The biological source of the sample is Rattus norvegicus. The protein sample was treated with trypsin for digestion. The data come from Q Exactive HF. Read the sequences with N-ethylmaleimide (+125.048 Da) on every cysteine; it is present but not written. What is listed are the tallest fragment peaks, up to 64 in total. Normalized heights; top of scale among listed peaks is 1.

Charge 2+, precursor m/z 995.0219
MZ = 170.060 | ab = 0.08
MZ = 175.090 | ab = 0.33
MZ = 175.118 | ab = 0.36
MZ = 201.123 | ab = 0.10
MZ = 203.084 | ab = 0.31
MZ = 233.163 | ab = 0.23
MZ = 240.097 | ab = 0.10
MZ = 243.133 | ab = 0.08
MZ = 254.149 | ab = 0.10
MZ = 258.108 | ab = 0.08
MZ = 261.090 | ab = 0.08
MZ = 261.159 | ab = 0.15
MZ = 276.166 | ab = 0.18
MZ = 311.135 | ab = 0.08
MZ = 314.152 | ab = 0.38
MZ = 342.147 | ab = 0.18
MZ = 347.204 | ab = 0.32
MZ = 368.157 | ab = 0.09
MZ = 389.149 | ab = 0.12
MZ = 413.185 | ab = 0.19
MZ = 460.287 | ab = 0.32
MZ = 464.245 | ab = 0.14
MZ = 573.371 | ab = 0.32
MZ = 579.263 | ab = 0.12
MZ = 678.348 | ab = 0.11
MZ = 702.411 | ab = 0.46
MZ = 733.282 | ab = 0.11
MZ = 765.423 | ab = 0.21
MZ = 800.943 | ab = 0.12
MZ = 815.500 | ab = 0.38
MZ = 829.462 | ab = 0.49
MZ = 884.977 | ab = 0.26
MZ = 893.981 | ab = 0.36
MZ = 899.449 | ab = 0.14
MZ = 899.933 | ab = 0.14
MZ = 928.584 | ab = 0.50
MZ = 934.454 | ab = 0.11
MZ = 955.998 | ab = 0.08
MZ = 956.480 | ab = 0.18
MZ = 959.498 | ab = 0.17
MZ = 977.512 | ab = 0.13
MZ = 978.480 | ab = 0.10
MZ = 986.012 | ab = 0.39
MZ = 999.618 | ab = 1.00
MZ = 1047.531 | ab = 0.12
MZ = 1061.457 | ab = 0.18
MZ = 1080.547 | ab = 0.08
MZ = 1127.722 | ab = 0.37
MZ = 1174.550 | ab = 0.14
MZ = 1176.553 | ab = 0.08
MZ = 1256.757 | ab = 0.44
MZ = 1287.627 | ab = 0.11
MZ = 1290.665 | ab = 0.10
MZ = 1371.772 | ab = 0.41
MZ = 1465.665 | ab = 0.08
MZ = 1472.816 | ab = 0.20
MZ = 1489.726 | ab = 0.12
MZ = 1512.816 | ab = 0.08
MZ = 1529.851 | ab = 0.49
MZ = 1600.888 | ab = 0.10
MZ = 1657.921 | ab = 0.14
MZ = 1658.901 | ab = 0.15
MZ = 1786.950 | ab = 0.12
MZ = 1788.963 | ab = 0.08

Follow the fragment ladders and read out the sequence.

For precursor m/z 995.0219 and charge 2+: neutral mass 1988.029 Da.

y ladder from the C-terminus, baseline water + proton = 19.018:
y1 175.118: +156.100 = R
y2 276.166: +101.048 = T
y3 347.204: +71.038 = A
y4 460.287: +113.083 = L/I
y5 573.371: +113.084 = L/I
y6 702.411: +129.040 = E
y7 815.500: +113.089 = L/I
y8 928.584: +113.084 = L/I
y9 999.618: +71.034 = A
y10 1127.722: +128.104 = K
y11 1256.757: +129.035 = E
y12 1371.772: +115.015 = D
y13 1472.816: +101.044 = T
y14 1529.851: +57.035 = G
y15 1600.888: +71.037 = A
y16 1657.921: +57.033 = G
y17 1786.950: +129.029 = E
Final y -> MH+: 202.09 = a gap consistent with A + M, or T + T

b series from the N-terminal end, starting value H+ (1.007):
b2 203.084: +202.077 = a gap consistent with A + M, or D + S, or T + T
b? 389.149: +186.065 = a gap consistent with W, or A + D, or E + G
b? 733.282: +344.133 = unidentified residues
b? 1061.457: +328.175 = unidentified residues
b? 1174.550: +113.093 = L/I
b? 1287.627: +113.077 = L/I

That gives <gap 202.077>EGAGTDEKALLELLATR; these steps do not settle the rest. L is written for L/I.

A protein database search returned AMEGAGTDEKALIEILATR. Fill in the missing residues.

Gap 202.077 -> AM (202.078)
Total: 1988.025 Da calculated, 1988.029 Da from the precursor.

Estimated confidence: 99%
What each peak is: 175.090: a2; 175.118: y1; 203.084: b2; 240.097: internal-EGA-H2O; 243.133: internal-IE; 258.108: internal-EGA; 261.090: internal-ME; 276.166: y2; 347.204: y3; 389.149: b4; 460.287: y4; 573.371: y5; 579.263: b12-NH3++; 702.411: y6; 733.282: b8; 765.423: y14++; 800.943: y15++; 815.500: y7; 829.462: y16++; 884.977: y17-H2O++; 893.981: y17++; 899.449: b18-NH3++; 928.584: y8; 959.498: y18++; 986.012: prec-H2O++; 999.618: y9; 1061.457: b11; 1127.722: y10; 1174.550: b12; 1256.757: y11; 1287.627: b13; 1371.772: y12; 1472.816: y13; 1512.816: y14-NH3; 1529.851: y14; 1600.888: y15; 1657.921: y16; 1786.950: y17